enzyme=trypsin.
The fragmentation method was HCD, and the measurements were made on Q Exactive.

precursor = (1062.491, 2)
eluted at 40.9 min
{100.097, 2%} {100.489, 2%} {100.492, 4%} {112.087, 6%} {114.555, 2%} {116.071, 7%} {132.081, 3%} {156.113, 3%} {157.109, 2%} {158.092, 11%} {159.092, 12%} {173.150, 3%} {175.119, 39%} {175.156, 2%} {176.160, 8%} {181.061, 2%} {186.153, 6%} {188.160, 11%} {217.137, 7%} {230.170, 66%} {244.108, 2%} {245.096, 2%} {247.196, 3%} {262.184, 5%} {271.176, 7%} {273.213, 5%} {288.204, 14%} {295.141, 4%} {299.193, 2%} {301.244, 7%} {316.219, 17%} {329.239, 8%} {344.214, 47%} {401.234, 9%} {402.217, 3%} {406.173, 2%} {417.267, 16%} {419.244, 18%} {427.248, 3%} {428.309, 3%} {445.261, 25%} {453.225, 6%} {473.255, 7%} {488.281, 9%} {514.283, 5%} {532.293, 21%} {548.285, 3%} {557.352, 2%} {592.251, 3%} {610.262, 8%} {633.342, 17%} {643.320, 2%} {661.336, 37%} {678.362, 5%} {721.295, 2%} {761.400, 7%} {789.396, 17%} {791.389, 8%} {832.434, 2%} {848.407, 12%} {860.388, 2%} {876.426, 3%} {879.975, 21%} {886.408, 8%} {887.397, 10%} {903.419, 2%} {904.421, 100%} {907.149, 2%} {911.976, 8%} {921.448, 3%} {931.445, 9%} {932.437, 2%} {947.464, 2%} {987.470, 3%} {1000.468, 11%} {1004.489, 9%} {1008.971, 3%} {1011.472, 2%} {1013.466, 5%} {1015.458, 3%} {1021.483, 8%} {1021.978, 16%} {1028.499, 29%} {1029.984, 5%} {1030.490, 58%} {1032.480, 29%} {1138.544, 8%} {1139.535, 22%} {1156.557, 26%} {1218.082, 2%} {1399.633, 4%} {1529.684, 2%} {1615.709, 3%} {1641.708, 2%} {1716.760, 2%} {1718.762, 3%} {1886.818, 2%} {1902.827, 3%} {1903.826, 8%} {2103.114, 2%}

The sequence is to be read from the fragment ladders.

The precursor is at m/z 1062.491, its charge is 2+, and its neutral mass is 2122.967 Da.

The y-ion series, read from the C-terminus, with a start of 19.018 (water plus a proton):
y1 175.119: +156.101 = R
y2 288.204: +113.085 = L/I
y3 419.244: +131.040 = M
y4 548.285: +129.041 = E
y6 791.389: +243.104 = a gap (could be D + Q, or E + N, or G + W, in either order)
y7 848.407: +57.018 = G
Last y ion to whole peptide (MH+): 1275.57 = a stretch of undetermined residues

Series: b; read from: N-terminus; start: a proton (1.007):
b1 344.214: +343.207 = N with the terminal +229.16
b2 445.261: +101.047 = T
b3 532.293: +87.032 = S
b4 661.336: +129.043 = E
b5 789.396: +128.060 = Q
b6 904.421: +115.025 = D
b7 1032.480: +128.059 = Q

b 1032.480 plus y 848.407 differs from the neutral mass plus two protons by 244.09 = a gap (could be M(+15.99) + P, in either order)

What the steps support is [+229.1629]-NTSEQDQ(244.09 Da)G(243.104 Da)EMLR; they leave the rest open. Leu and Ile weigh the same, so both are written L.

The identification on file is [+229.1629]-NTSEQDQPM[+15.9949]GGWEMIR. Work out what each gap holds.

- PM[+15.9949]: calculated 244.088, observed 244.09
- GW: calculated 243.101, observed 243.104
Peptide mass: 2122.961 Da (calculated).

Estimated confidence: firm, 99%
Assignments: [(112.087, "immonium R-NH3"), (157.109, "y1-H2O"), (158.092, "y1-NH3"), (159.092, "immonium W"), (175.119, "y1"), (230.170, "tag ion"), (244.108, "internal GW"), (245.096, "internal PM[+15.9949]"), (271.176, "y2-NH3"), (288.204, "y2"), (316.219, "a1"), (344.214, "b1"), (401.234, "y3-H2O"), (402.217, "y3-NH3"), (417.267, "a2"), (419.244, "y3"), (427.248, "b2-H2O"), (445.261, "b2"), (514.283, "b3-H2O"), (532.293, "b3"), (548.285, "y4"), (633.342, "a4"), (643.320, "b4-H2O"), (661.336, "b4"), (761.400, "a5"), (789.396, "b5"), (791.389, "y6"), (848.407, "y7"), (876.426, "a6"), (886.408, "b6-H2O"), (887.397, "b6-NH3"), (904.421, "b6"), (931.445, "y8-CH4SO"), (1004.489, "a7"), (1015.458, "b7-NH3"), (1028.499, "y9-CH4SO"), (1030.490, "precursor-CH4SO 2+"), (1032.480, "b7"), (1156.557, "y10-CH4SO"), (1615.709, "y14-CH4SO"), (1716.760, "y15-CH4SO")]